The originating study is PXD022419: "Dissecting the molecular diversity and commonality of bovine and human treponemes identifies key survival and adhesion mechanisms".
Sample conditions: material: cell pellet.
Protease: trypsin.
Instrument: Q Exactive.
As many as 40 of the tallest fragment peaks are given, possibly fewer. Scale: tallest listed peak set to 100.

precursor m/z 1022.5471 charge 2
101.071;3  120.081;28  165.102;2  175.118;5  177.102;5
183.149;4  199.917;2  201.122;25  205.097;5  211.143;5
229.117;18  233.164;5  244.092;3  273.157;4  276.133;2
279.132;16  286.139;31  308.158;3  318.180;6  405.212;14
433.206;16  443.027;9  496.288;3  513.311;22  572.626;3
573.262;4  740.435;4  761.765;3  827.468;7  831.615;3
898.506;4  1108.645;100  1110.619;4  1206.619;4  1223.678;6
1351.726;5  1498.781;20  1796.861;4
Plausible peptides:
1. DIGFIFQDPLASLNPLQR (0.99)
Mass error: +0.4 ppm
Intensity explained: 84%
From protein: Oligopeptide/dipeptide ABC transporter, ATP-binding protein domain (HMPREF9195_01697, A0AA87TFU5)
Observed mass: 2043.080 Da
Order not shown by the fragments: D1-I2, P9-L10, L13-N14, P15-Q17
Ion assignments:
101.071  imm(Q)
120.081  imm(F)
175.118  y_1
177.102  int(GF-CO)
183.149  int(PL-CO)
201.122  a_2
205.097  int(GF)
211.143  int(PL)
229.117  b_2
244.092  int(QD)
276.133  int(FQ)
286.139  b_3
318.180  int(IGF)
405.212  a_4
433.206  b_4
496.288  y_4-NH3
513.311  y_4
740.435  y_6
827.468  y_7
898.506  y_8
1108.645  y_10
1223.678  y_11
1351.726  y_12
1498.781  y_13